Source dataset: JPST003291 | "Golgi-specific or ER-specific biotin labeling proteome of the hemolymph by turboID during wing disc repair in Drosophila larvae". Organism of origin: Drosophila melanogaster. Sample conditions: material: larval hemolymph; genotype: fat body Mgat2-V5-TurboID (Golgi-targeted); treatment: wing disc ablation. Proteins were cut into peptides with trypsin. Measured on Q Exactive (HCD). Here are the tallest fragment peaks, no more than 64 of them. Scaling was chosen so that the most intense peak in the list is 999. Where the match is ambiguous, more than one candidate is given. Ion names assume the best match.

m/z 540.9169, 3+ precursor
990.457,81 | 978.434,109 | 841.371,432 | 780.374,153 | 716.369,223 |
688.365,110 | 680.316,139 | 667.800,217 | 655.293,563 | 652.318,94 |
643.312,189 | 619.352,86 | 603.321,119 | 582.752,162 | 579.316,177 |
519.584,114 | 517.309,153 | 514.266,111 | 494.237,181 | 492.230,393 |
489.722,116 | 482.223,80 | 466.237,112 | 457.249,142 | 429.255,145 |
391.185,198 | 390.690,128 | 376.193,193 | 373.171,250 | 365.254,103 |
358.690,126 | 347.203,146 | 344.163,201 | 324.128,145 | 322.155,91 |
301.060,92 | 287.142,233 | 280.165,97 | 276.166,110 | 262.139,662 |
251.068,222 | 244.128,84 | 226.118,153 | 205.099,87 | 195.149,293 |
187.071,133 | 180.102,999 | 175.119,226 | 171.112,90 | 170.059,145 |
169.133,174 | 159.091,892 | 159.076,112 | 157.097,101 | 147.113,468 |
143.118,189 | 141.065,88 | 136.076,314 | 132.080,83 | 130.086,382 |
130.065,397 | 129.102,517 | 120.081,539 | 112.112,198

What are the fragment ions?
147.11 [y1 +K] | 262.14 [y2 +D] | 391.19 [y3 +E] | 492.23 [y4 +T] | 655.29 [y5 +Y] | 841.37 [y6 +W] | 978.43 [y7 +H] | 489.72 [y7²⁺] | 582.75 [y9²⁺ +GE] | 667.80 [y11²⁺ +GL] | 287.14 [b2 +[Delta:H(2)C(2)]-LM[Oxidation]] | 344.16 [b3 +G] | 457.25 [b4 +L] | 514.27 [b5 +G] | 643.31 [b6 +E] | 780.37 [b7 +H] | 390.69 [b7²⁺] | 680.32 [b11²⁺] | 129.10 [y1-H2O] | 130.09 [y1-NH3] | 244.13 [y2-H2O] | 373.17 [y3-H2O] | 280.17 [b3-CH4SO] | 579.32 [b6-CH4SO] | 716.37 [b7-CH4SO] | 112.11 [a1] | 429.26 [a4] | 519.58 [precursor-CH4SO³⁺] | 143.12 [internal GL-CO] | 159.08 [internal GE-CO] | 171.11 [internal GL] | 187.07 [internal GE] | 324.13 [internal GEH] | 136.08 [immonium Y] | 159.09 [immonium W]

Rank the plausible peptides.
- [Delta:H(2)C(2)]-LM[Oxidation]GLGEHWYTEDK [0.90]

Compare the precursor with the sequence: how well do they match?
Theoretical m/z 540.9169; mass error -0.1 ppm.

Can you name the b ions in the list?
b2, b3, b4, b5, b6, b7 and b11.